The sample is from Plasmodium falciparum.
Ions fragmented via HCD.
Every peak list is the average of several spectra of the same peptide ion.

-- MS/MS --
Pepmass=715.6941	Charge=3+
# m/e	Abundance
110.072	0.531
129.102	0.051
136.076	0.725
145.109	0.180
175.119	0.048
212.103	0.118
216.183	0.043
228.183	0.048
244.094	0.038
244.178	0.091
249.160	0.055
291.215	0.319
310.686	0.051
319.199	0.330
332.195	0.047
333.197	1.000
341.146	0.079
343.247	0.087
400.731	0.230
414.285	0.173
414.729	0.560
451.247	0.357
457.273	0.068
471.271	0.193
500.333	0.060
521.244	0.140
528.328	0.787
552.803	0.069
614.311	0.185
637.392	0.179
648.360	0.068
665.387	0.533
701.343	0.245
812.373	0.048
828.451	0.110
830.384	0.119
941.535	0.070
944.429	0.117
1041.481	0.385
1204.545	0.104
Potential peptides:
1. (+144.10)-VVANHYIYPNESYC(+57.02)K(+144.10), probability 99%
Calculated monoisotopic mass: 2144.0604 Da
Backbone bonds with an ion: 14 of 14
Order taken from the database: none
Assigned peaks: 291.215 y1 +K(+144.10); 451.247 y2 +C(+57.02); 614.311 y3 +Y; 701.343 y4 +S; 830.384 y5 +E; 944.429 y6 +N; 1041.481 y7 +P; 521.244 y7++; 1204.545 y8 +Y; 244.178 b1 +(+144.10)-V; 343.247 b2 +V; 414.285 b3 +A; 528.328 b4 +N; 665.387 b5 +H; 333.197 b5++; 828.451 b6 +Y; 414.729 b6++; 941.535 b7 +I; 471.271 b7++; 552.803 b8++ +Y; 812.373 y5-H2O; 648.360 b5-NH3; 216.183 a1; 500.333 a4; 637.392 a5; 212.103 int(PN); 244.094 int(NE); 341.146 int(PNE); 110.072 immonium H; 136.076 immonium Y; 145.109 intact tag